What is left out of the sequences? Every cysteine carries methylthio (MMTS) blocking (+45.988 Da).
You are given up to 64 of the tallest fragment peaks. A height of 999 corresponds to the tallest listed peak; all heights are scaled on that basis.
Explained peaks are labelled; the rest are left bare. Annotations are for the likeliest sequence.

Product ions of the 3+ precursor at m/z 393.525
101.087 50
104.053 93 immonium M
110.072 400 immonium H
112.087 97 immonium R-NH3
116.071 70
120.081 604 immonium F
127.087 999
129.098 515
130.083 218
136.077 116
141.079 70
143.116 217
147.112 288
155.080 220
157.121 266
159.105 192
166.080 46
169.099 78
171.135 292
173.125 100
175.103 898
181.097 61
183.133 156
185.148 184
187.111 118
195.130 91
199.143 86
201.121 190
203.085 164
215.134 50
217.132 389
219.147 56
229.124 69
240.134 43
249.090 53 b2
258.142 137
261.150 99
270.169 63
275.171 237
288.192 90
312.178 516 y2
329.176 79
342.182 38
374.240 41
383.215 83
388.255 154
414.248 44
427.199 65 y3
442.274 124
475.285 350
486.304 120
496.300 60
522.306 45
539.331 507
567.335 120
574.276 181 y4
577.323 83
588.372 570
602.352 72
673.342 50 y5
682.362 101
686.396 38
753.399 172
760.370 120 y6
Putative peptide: M(ox)TGISVFDHR [almost certain, 99%]
Formula: C50H79N15O16S | Calculated monoisotopic mass: 1177.5550 Da | Matched intensity: 18% | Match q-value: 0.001 | Residues whose order the peaks leave open: M1-T2, G3-I4, H9-R10

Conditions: Sample origin: Campylobacter jejuni subsp. jejuni 81116. Conditions of this sample: strain: 81116; genome: CP000814; material: cells; extract: periplasmic proteins (osmotic shock, TCA precipitation); medium: BHI with 5% fetal bovine serum; time: 16-18 h; setting: microaerobic, 37 °C. Proteins were digested with trypsin. Measured on Q Exactive.